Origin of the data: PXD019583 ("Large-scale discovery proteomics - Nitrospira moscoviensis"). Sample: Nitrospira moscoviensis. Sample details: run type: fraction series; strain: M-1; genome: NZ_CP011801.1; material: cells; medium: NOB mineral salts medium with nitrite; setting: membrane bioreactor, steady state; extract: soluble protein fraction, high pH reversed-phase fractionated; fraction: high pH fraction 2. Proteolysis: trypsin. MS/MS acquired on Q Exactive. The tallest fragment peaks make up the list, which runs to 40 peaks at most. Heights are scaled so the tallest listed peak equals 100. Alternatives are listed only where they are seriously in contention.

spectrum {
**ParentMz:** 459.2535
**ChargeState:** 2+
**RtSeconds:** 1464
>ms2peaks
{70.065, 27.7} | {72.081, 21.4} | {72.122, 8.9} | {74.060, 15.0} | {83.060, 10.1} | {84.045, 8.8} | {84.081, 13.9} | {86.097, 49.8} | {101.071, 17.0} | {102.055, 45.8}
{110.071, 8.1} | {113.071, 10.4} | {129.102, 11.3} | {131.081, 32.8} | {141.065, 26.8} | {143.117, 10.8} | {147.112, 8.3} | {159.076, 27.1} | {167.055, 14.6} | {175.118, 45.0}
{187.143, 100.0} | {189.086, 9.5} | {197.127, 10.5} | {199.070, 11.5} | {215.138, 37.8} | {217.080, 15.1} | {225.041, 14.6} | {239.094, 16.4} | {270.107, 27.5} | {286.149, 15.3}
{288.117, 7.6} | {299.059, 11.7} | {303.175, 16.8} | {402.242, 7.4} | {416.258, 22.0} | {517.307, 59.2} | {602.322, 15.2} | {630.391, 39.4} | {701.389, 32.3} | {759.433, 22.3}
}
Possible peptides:
1) ASELTLQR (99%)
Modified residues: none | Monoisotopic mass: 916.4978 Da | Mass error: -5.8 ppm | Share of listed intensity explained: 73% | Source protein: histidine kinase (NITMOv2_0513, A0A0K2G7X2) | Location: 565-572
Fragment matches: int LT-CO 187.143, y4 517.307, Imm-L/I 86.097, Imm-E 102.055, y1 175.118, y5 630.391, int LT 215.138, a2 131.081, b3-H2O 270.107, b2 159.076, b2-H2O 141.065, y6 759.433, y3 416.258, Imm-Q 101.071, y2 303.175, y2-NH3 286.149, int SE 217.080, Imm-T 74.060, int SE-H2O 199.070, int LT-H2O 197.127, int SE-CO 189.086, Imm-E-H2O 84.045, b3 288.117